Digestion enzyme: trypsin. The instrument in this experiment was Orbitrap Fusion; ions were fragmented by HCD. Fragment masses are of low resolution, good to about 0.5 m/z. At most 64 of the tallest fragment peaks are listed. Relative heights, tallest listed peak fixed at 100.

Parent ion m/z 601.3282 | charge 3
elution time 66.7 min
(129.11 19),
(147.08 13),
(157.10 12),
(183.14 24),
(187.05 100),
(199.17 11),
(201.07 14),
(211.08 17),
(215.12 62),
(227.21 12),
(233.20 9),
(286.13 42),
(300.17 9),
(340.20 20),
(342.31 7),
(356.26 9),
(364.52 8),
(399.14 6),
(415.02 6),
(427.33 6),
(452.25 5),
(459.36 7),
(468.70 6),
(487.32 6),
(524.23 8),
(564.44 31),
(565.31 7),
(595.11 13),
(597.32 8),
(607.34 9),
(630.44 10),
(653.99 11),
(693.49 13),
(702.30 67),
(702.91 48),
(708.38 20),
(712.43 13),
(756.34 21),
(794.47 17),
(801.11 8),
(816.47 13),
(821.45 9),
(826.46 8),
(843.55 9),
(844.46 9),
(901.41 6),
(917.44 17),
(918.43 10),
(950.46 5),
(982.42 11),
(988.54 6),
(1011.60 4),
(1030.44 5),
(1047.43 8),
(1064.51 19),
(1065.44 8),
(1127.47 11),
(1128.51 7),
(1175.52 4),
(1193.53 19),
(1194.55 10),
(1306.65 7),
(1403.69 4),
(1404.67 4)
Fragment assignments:
- y1-H2O, 129.11
- y1, 147.08
- a2, 187.05
- b2, 215.12
- b3, 286.13
- y3-H2O, 356.26
- b4, 399.14
- y9++, 459.36
- y13+++, 468.70
- y11++, 597.32
- y6, 630.44
- y12++, 653.99
- y13-H2O++, 693.49
- y13++, 702.30
- y15++, 794.47
- y8, 816.47
- y16++, 844.46
- y9, 917.44
- y9 isotope, 918.43
- y10, 1064.51
- y10 isotope, 1065.44
- y11-H2O, 1175.52
- y11, 1193.53
- y11 isotope, 1194.55
- y12, 1306.65
- y13, 1403.69
- y13 isotope, 1404.67
Best candidate: DVALPLEFTDAAANKVK
Posterior probability: 0.99
Elemental formula: C81H132N20O26 | Mass error: +0.3 ppm | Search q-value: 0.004 | Precursor neutral mass: 1800.963 Da